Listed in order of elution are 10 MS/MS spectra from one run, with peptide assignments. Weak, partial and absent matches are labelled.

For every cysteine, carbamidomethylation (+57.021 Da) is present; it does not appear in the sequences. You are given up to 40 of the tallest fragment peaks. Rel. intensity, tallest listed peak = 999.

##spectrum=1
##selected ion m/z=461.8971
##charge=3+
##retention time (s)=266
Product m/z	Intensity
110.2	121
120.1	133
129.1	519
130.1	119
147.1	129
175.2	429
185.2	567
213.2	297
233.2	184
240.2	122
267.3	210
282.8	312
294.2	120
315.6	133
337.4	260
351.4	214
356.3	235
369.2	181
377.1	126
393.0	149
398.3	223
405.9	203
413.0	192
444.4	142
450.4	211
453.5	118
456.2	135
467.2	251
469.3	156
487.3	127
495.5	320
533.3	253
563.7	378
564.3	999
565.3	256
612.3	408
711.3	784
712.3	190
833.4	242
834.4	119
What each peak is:
110.2,H immonium
175.2,y1
240.2,b2-H2O
282.8,y4++
351.4,b6-H2O++
377.1,b3-H2O
450.4,b8-H2O++ or y3-NH3
456.2,prec-H2O+++
467.2,y3
495.5,y8++
533.3,b4-H2O
563.7,y9++
564.3,y4
565.3,y4 iso1
833.4,y7
834.4,y7 iso1
Suggested sequence: EQHRPATPYER (99%)
Modified residues: none
Residues the ladder does not order: E1-Q2, P5-T7, Y9-E10

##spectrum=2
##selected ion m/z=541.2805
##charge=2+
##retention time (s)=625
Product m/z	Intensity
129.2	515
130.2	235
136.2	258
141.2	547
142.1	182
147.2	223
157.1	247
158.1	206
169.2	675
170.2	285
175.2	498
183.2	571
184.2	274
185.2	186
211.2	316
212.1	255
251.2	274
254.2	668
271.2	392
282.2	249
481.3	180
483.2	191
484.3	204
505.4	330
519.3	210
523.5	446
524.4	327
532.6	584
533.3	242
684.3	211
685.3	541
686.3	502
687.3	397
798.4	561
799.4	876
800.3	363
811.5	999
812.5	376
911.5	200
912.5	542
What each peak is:
136.2,Y immonium
157.1,y1-H2O
175.2,y1
254.2,b2-NH3
271.2,b2
484.3,y8++
532.6,prec-H2O++
811.5,y7
812.5,y7 iso1
Suggested sequence: NRPTFAYGR (99%)
Modified residues: none
Residues the ladder does not order: P3-G8

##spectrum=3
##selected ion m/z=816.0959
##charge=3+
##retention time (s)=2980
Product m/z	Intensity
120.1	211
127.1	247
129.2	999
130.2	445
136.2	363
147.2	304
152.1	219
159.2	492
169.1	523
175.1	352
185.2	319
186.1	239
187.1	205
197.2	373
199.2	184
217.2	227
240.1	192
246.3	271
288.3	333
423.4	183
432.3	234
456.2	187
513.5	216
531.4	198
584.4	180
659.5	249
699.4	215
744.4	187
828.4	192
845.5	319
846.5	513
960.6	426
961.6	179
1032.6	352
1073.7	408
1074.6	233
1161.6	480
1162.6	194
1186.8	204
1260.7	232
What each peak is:
129.2,y1-H2O
147.2,y1
159.2,W immonium
246.3,y2
423.4,y8++ or y12-H2O+++
432.3,y4
531.4,y5
659.5,y6
828.4,b8-H2O
845.5,y8
846.5,b8
960.6,y9
961.6,y9 iso1
1032.6,b9
1073.7,y10
1074.6,y10 iso1
1161.6,b10
1162.6,b10 iso1
1186.8,y11
1260.7,b11
Suggested sequence: KLTTDASEWEVLLDGEKVGEVK (99%)
Modified residues: none
Residues the ladder does not order: K1-E8, G15-E16, G19-E20

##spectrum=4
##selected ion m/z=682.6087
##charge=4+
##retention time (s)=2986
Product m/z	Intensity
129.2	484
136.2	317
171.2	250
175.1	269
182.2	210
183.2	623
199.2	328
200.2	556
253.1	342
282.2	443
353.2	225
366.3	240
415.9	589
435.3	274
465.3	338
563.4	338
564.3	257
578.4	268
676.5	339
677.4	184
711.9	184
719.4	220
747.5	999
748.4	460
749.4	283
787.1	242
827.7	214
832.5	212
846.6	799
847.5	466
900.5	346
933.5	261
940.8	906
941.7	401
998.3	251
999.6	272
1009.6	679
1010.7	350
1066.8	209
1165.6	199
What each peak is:
136.2,Y immonium
175.1,y1
200.2,a2
282.2,y4++ or b3-NH3
353.2,b4-NH3
435.3,y3
465.3,b5-H2O
563.4,y4
578.4,b6-H2O
676.5,y5
677.4,y5 iso1
747.5,y6
787.1,b15-H2O++ or y20+++
827.7,y14++
846.6,y7
847.5,y7 iso1
940.8,y16++
998.3,y17++
1009.6,y8
1010.7,y8 iso1
1066.8,y18++
Suggested sequence: QVAAILHDPEASENDKYVALQFLR (95%)
Modified residues: none
Residues the ladder does not order: Q1-L6, P9-E10, A11-K16, F22-L23

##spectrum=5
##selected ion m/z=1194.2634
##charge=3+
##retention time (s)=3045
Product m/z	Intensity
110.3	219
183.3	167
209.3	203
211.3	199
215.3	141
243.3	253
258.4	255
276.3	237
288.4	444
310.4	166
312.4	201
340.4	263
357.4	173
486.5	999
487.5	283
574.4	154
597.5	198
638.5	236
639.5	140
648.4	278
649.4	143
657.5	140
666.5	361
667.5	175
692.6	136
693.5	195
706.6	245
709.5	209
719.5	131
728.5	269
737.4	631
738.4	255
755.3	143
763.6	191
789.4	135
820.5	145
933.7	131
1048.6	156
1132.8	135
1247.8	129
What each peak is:
110.3,H immonium
215.3,a2
243.3,b2
258.4,y2-H2O
276.3,y2
340.4,b3-NH3
357.4,b3
486.5,y4
487.5,y4 iso1
597.5,y5-NH3
638.5,a6
648.4,b6-H2O
666.5,b6
667.5,b6 iso1
706.6,b13++
709.5,a7
719.5,b7-H2O
728.5,y6
737.4,b7
738.4,b7 iso1
763.6,b14++
933.7,b9
1048.6,b10
1132.8,y10
1247.8,y11
Suggested sequence: IENATHAPVDFDTNIATTITAHDAGYINQPLEK (90%)
Modified residues: none
Residues the ladder does not order: I1-E2, A4-H6, P8-V9, F11-T13, I15-H22, A24-I27, N28-Q29, P30-L31, E32-K33

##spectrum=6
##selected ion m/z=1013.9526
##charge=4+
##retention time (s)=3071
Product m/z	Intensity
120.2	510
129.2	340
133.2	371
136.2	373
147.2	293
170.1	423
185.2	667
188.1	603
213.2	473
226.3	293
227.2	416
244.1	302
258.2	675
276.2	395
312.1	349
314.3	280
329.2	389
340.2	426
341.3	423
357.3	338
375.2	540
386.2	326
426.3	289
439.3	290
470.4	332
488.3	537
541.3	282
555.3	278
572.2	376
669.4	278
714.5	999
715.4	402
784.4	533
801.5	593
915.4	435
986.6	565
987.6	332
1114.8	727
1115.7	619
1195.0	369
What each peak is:
120.2,F immonium
129.2,y1-H2O
147.2,y1
185.2,a2
188.1,y3++
213.2,b2
276.2,y2
375.2,y3
470.4,b4
488.3,y4
541.3,b5
669.4,b7
714.5,y6
715.4,y6 iso1
784.4,b8
801.5,y7
915.4,b9
986.6,y9
987.6,y9 iso1
1114.8,y21++
Suggested sequence: LVQEAGADMIECNFSCPQMTSHAMGSDVGQSPELVEK (90%)
Modified residues: only the fixed ones
Residues the ladder does not order: L1-V2, Q3-E4, G6-A7, I10-C16, P17-V28, G29-Q30, P32-E33

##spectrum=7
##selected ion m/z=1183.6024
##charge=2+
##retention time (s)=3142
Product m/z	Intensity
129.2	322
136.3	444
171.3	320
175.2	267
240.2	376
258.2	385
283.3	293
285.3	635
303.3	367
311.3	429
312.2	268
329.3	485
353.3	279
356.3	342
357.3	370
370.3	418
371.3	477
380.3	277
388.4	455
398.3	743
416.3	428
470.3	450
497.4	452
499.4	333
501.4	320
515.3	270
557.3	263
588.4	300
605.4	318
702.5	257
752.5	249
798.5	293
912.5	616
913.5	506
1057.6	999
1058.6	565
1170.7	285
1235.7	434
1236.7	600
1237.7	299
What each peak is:
129.2,y1-H2O
136.3,Y immonium
285.3,b4-H2O
303.3,b4
370.3,y3-H2O
388.4,y3
398.3,b5-H2O
416.3,b5
497.4,b6-H2O
501.4,y4
515.3,b6
588.4,y5
702.5,y6
1057.6,y9
1058.6,y9 iso1
1170.7,y10
Suggested sequence: SGGTLVYATCSVLPEENSLQIK (90%)
Modified residues: only the fixed ones
Residues the ladder does not order: S1-T4, Y7-V12, P14-E16, Q20-K22

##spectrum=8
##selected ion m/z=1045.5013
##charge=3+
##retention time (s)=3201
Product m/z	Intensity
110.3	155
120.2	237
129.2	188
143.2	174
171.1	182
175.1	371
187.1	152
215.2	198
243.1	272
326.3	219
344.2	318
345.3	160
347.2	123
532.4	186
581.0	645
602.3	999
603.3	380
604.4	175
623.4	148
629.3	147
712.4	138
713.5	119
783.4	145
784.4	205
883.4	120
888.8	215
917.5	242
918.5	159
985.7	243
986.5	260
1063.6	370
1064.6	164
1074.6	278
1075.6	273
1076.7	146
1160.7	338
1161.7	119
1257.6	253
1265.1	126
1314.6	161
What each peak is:
110.3,H immonium
120.2,F immonium
175.1,y1
215.2,y2-NH3
347.2,b3
532.4,y10++
581.0,y11++
623.4,b11++
629.3,y12++
888.8,y17++
1063.6,y10
1064.6,y10 iso1
1160.7,y11
1161.7,y11 iso1
1257.6,y12
1314.6,y13
Suggested sequence: KAFDLGITHFDLANNYGPPPGSAEENFGR (90%)
Modified residues: none
Residues the ladder does not order: K1-F3, D4-D11, A13-Y16, P20-G28

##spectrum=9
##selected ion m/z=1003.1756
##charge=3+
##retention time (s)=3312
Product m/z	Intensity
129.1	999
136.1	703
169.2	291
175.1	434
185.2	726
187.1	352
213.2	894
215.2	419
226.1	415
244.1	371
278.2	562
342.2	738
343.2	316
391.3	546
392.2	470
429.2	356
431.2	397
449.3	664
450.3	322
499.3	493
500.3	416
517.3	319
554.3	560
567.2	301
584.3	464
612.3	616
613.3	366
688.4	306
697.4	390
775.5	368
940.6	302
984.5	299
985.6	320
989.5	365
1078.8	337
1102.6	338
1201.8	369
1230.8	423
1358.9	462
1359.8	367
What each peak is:
136.1,Y immonium
175.1,y1
185.2,a2
213.2,b2
342.2,b3
940.6,y9
1078.8,y20++
Suggested sequence: IVELPAGATPVDFAYAVHTDIGHACVGAR (60%)

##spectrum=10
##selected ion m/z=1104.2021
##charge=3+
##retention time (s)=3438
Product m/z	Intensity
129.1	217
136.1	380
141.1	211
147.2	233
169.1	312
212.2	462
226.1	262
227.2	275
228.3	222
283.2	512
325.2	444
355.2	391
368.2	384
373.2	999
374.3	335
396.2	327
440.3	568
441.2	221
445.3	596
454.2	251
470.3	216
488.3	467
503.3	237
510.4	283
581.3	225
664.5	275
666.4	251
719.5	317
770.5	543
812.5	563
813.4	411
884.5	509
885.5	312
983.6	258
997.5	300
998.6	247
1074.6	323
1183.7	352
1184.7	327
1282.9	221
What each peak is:
136.1,Y immonium
445.3,y4
488.3,b9++
770.5,y7
884.5,y8
885.5,y8 iso1
997.5,y9
1074.6,b10
1183.7,y10
1184.7,y10 iso1
1282.9,y22++
Suggested sequence: THSSYGNIDVLQQACPQEVWINPIDAQAR (90%)
Modified residues: only the fixed ones
Residues the ladder does not order: T1-N7, I8-D9, L11-V19, P23-D25, A26-R29

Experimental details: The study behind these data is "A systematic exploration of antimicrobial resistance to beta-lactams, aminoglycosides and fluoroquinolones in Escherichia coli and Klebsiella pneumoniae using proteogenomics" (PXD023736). Sample: Escherichia coli. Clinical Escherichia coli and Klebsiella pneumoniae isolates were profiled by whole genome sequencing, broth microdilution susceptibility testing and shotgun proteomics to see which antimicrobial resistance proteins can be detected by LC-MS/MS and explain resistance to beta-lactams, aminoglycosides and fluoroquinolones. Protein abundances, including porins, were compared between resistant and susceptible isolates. Overnight Mueller-Hinton II broth cultures pelleted; lysis in deoxycholate buffer with heat and sonication, reduction, alkylation, acetone precipitation, trypsin digestion; nano-LC C18 90-min gradient, Orbitrap Fusion Lumos DDA, HCD with ion trap MS/MS. Experimental condition: material: cell pellet; medium: Mueller-Hinton II broth; time: overnight culture. enzyme=trypsin. Instrument = Orbitrap Fusion Lumos; fragmentation = HCD. Fragment tolerance: 0.5 m/z.